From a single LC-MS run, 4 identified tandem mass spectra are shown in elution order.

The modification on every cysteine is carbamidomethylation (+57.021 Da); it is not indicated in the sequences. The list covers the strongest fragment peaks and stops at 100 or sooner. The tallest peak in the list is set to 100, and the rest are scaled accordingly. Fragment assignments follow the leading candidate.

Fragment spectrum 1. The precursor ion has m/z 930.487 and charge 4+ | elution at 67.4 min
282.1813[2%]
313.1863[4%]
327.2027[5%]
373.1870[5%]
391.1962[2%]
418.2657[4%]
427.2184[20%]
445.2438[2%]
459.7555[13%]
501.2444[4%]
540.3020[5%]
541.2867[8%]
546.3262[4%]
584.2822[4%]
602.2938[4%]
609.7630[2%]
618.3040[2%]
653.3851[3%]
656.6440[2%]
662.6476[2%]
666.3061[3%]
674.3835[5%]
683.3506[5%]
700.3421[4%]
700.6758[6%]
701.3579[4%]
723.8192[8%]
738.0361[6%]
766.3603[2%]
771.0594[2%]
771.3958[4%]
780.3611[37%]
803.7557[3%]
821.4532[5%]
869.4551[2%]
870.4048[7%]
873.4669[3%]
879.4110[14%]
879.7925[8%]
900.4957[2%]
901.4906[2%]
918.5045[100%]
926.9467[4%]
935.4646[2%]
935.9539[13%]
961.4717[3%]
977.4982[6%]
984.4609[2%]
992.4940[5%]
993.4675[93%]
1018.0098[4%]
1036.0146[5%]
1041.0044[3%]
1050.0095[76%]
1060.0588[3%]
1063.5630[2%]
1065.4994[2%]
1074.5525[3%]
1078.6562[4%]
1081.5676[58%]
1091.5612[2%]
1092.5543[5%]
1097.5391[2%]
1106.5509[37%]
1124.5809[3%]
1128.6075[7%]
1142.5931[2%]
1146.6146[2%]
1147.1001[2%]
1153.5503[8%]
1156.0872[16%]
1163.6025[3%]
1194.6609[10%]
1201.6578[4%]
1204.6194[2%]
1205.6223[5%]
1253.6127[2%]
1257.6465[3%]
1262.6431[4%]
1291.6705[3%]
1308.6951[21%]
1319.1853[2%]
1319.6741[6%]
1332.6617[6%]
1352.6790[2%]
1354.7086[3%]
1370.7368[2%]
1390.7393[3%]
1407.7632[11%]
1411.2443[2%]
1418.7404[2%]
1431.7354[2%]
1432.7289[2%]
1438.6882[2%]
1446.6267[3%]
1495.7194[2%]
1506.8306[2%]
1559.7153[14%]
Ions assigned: 418.2657 [y4] | 546.3262 [y5 +Q] | 674.3835 [y6 +Q] | 821.4532 [y7 +F] | 918.5045 [y8 +P] | 459.7555 [y8^2+] | 1081.5676 [y9 +Y] | 541.2867 [y9^2+] | 1194.6609 [y10 +L] | 1308.6951 [y11 +N] | 1407.7632 [y12 +V] | 1506.8306 [y13 +V] | 1065.4994 [b10] | 666.3061 [b12^2+ +EH] | 1446.6267 [b13 +D] | 723.8192 [b13^2+] | 1559.7153 [b14 +I] | 780.3611 [b14^2+] | 879.4110 [b16^2+ +PT] | 935.9539 [b17^2+ +I] | 993.4675 [b18^2+ +D] | 662.6476 [b18^3+] | 1050.0095 [b19^2+ +L] | 700.3421 [b19^3+] | 1106.5509 [b20^2+ +L] | 738.0361 [b20^3+] | 1156.0872 [b21^2+ +V] | 771.0594 [b21^3+] | 1205.6223 [b22^2+ +V] | 1262.6431 [b23^2+ +N] | 1319.1853 [b24^2+ +L] | 879.7925 [b24^3+] | 900.4957 [y8-H2O] | 1063.5630 [y9-H2O] | 1291.6705 [y11-NH3] | 1390.7393 [y12-NH3] | 1495.7194 [b14-CH4SO] | 870.4048 [b16-H2O^2+] | 926.9467 [b17-H2O^2+] | 984.4609 [b18-H2O^2+] | 1041.0044 [b19-H2O^2+] | 1097.5391 [b20-H2O^2+] | 313.1863 [VVN internal] | 327.2027 [VNL internal] | 373.1870 [PFQ internal] | 391.1962 [NLY internal] | 427.2184 [DIPT internal] | 501.2444 [PFQQ internal] | 540.3020 [PTIDL internal] | 602.2938 [PFQQT internal] | 653.3851 [PTIDLL internal] | 701.3579 [PFQQTV internal] | 700.6758 [b19^3+ iso1] | 771.3958 [b21^3+ iso1]
Hits:
1) DLPEHM[Oxidation]AALAEHDIPTIDLLVVNLYPFQQTVAK with an M+1 precursor (confidence 0.99)
Protein's organism: Cupriavidus necator
Order taken from the database: D1-A10, E11-H12, P15-T16, T30-K33

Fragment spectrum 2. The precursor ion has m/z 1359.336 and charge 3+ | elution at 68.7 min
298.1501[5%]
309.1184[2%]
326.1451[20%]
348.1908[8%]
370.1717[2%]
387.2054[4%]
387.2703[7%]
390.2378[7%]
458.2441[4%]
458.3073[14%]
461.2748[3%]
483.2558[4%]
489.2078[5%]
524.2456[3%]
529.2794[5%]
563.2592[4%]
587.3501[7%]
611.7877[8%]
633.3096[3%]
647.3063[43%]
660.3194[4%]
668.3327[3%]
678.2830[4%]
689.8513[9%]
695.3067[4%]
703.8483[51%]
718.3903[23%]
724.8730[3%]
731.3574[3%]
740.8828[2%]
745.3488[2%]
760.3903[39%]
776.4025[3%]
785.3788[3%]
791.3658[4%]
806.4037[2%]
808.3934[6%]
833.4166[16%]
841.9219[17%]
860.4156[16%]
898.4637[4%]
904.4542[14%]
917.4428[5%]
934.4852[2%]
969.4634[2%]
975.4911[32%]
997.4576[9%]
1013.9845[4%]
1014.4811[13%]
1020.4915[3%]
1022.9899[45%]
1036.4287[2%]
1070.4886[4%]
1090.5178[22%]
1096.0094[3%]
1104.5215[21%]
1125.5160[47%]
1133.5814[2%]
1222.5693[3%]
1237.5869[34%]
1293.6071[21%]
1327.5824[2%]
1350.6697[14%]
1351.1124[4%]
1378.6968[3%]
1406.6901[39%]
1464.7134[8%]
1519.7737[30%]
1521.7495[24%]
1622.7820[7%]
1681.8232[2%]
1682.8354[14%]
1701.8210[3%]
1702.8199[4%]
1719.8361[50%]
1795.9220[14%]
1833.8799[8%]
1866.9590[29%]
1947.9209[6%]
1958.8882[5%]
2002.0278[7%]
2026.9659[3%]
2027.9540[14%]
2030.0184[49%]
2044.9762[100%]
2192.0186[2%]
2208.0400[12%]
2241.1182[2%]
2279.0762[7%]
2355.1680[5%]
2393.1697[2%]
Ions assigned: 387.2703 [y3 +IVR] | 458.3073 [y4 +A] | 587.3501 [y5 +E] | 718.3903 [y6 +M] | 833.4166 [y7 +D] | 904.4542 [y8 +A] | 975.4911 [y9 +A] | 1090.5178 [y10 +D] | 1237.5869 [y11 +F] | 1350.6697 [y12 +L] | 1464.7134 [y13 +N] | 1622.7820 [y15 +TG] | 1719.8361 [y16 +P] | 1833.8799 [y17 +N] | 917.4428 [y17^2+] | 1947.9209 [y18 +N] | 2044.9762 [y19 +P] | 1022.9899 [y19^2+] | 2208.0400 [y20 +Y] | 1104.5215 [y20^2+] | 2279.0762 [y21 +A] | 387.2054 [b4] | 458.2441 [b5 +A] | 529.2794 [b6 +A] | 660.3194 [b7 +M] | 731.3574 [b8 +A] | 997.4576 [b10 +EH] | 1125.5160 [b11 +Q] | 563.2592 [b11^2+] | 1222.5693 [b12 +P] | 611.7877 [b12^2+] | 1293.6071 [b13 +A] | 647.3063 [b13^2+] | 1406.6901 [b14 +I] | 703.8483 [b14^2+] | 1519.7737 [b15 +I] | 760.3903 [b15^2+] | 1682.8354 [b16 +Y] | 841.9219 [b16^2+] | 1795.9220 [b17 +L] | 898.4637 [b17^2+] | 1866.9590 [b18 +A] | 2030.0184 [b19 +Y] | 2241.1182 [b21 +PN] | 2355.1680 [b22 +N] | 1701.8210 [y16-H2O] | 1702.8199 [y16-NH3] | 2026.9659 [y19-H2O] | 2027.9540 [y19-NH3] | 1013.9845 [y19-H2O^2+] | 1014.4811 [y19-NH3^2+] | 1096.0094 [y20-NH3^2+] | 969.4634 [a10] | 1378.6968 [a14] | 2002.0278 [a19] | 326.1451 [PNN internal] | 348.1908 [YLA internal] | 370.1717 [NPTG internal] | 390.2378 [IIY internal] | 461.2748 [AIIY internal] | 483.2558 [PTGNL internal] | 489.2078 [YPNN internal] | 524.2456 [PNNPT internal]
Hits:
1) AAMLAAMAEHQPAIIYLAYPNNPTGNLFDAADMEAIVR with an M+2 precursor (confidence 0.99)
Protein's organism: Cupriavidus necator
Order taken from the database: A1-L4, E9-H10, T24-G25, I36-R38

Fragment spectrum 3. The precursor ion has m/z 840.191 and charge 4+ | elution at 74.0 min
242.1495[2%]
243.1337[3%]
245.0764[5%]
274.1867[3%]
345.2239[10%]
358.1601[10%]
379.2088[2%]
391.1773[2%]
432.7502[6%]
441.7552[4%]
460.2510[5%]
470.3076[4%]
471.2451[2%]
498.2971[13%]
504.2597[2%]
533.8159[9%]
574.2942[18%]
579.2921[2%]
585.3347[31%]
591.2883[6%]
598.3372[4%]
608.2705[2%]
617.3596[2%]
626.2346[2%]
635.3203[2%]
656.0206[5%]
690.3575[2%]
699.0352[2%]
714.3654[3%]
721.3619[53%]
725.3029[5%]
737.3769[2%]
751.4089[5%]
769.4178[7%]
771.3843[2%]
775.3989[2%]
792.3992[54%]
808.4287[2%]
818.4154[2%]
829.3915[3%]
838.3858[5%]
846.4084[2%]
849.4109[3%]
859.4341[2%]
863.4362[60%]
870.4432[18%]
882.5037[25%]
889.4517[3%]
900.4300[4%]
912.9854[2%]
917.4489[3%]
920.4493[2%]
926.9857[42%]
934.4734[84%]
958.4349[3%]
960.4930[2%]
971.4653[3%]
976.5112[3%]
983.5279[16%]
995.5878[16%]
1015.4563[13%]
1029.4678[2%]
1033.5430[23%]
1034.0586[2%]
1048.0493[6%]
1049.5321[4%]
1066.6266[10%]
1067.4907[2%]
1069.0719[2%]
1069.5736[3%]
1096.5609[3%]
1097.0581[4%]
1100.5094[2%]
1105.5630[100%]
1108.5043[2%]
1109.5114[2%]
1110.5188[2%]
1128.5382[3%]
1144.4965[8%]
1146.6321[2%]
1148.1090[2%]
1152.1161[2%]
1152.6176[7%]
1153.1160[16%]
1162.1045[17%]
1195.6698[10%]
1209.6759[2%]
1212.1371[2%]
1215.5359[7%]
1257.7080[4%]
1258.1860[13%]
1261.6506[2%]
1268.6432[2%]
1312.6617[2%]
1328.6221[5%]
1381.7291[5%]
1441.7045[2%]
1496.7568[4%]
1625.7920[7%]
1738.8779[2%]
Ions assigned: 274.1867 [y2 +VR] | 345.2239 [y3 +A] | 460.2510 [y4 +D] | 574.2942 [y5 +N] | 721.3619 [y6 +F] | 792.3992 [y7 +A] | 863.4362 [y8 +A] | 934.4734 [y9 +A] | 1033.5430 [y10 +V] | 1146.6321 [y11 +L] | 1261.6506 [y12 +D] | 470.3076 [b4] | 585.3347 [b5 +D] | 769.4178 [b7 +PS] | 882.5037 [b8 +L] | 441.7552 [b8^2+] | 995.5878 [b9 +L] | 498.2971 [b9^2+] | 1066.6266 [b10 +A] | 533.8159 [b10^2+] | 1195.6698 [b11 +E] | 598.3372 [b11^2+] | 1381.7291 [b13 +GE] | 1496.7568 [b14 +D] | 870.4432 [b16^2+ +KD] | 926.9857 [b17^2+ +L] | 983.5279 [b18^2+ +L] | 656.0206 [b18^3+] | 1048.0493 [b19^2+ +E] | 699.0352 [b19^3+] | 1105.5630 [b20^2+ +D] | 737.3769 [b20^3+] | 1162.1045 [b21^2+ +L] | 846.4084 [y8-NH3] | 917.4489 [y9-NH3] | 751.4089 [b7-H2O] | 432.7502 [b8-H2O^2+] | 1096.5609 [b20-H2O^2+] | 1097.0581 [b20-NH3^2+] | 242.1495 [VAA internal] | 243.1337 [LE internal] | 245.0764 [ED internal] | 358.1601 [LED internal] | 471.2451 [DLLE internal]
Hits:
1) RVTIDPSLLAEGEDKDLLEDLVAAAFNDAVR with an M+2 precursor (confidence 0.99)
Order taken from the database: R1-I4, P6-S7, G12-E13, K15-D16, V30-R31

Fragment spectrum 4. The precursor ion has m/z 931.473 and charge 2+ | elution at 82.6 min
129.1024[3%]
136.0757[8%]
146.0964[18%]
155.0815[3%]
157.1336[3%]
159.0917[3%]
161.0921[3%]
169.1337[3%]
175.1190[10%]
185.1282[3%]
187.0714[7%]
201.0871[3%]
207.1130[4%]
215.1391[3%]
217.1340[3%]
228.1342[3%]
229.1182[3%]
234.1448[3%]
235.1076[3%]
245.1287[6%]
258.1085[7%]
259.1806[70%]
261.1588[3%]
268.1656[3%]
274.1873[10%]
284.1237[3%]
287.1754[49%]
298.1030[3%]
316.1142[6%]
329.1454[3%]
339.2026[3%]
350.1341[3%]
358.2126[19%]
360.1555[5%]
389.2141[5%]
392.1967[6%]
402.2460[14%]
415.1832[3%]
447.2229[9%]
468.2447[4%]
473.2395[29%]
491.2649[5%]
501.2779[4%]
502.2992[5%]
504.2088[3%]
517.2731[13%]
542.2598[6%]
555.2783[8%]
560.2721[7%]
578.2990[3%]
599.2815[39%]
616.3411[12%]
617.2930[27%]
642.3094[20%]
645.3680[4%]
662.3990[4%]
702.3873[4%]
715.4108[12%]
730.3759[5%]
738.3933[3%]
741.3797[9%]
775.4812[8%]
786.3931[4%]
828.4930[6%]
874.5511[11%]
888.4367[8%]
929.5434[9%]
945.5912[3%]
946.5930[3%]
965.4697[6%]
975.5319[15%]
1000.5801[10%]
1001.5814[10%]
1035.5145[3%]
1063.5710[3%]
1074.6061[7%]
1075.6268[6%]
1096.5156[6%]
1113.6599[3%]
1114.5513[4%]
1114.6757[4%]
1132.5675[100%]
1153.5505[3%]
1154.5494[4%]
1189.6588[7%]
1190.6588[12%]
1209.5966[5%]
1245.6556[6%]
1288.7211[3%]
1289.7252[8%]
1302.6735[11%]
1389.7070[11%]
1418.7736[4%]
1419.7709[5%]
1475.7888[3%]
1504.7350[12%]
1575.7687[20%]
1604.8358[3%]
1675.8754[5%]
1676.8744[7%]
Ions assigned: 234.1448 [y2 +SK] | 468.2447 [y4 +SF] | 555.2783 [y5 +S] | 642.3094 [y6 +S] | 741.3797 [y7 +V] | 1035.5145 [y9 +FF] | 1132.5675 [y10 +P] | 1245.6556 [y11 +L] | 1302.6735 [y12 +G] | 1389.7070 [y13 +S] | 1504.7350 [y14 +D] | 1575.7687 [y15 +A] | 287.1754 [b2 +[Delta:H(2)C(2)]-LF] | 358.2126 [b3 +A] | 473.2395 [b4 +D] | 560.2721 [b5 +S] | 617.2930 [b6 +G] | 730.3759 [b7 +L] | 129.1024 [y1-H2O] | 1114.5513 [y10-H2O] | 542.2598 [b5-H2O] | 599.2815 [b6-H2O] | 259.1806 [a2] | 702.3873 [a7] | 187.0714 [AD internal] | 207.1130 [SF-CO internal] | 217.1340 [PF-CO internal] | 235.1076 [SF internal] | 245.1287 [PF internal] | 268.1656 [GLP internal] | 392.1967 [PFF internal] | 491.2649 [PFFV internal] | 578.2990 [PFFVS internal]
Hits:
1) [Delta:H(2)C(2)]-LFADSGLPFFVSSSFSK (confidence 0.90)
Protein's organism: Cupriavidus necator
Order taken from the database: L1-F2, S14-F15, S16-K17

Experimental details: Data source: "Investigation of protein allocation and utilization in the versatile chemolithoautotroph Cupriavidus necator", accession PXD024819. The sample originates from Cupriavidus necator H16. Conditions of this sample: strain: H16 (DSM 428); genome: GCA_000009285.2; material: whole cells; setting: chemostat steady state; medium: minimal medium, ammonium limitation (fructose carbon source); dilution rate: 0.20 per hour. The sample was digested using trypsin. Which instrument and fragmentation? Q Exactive HF and HCD.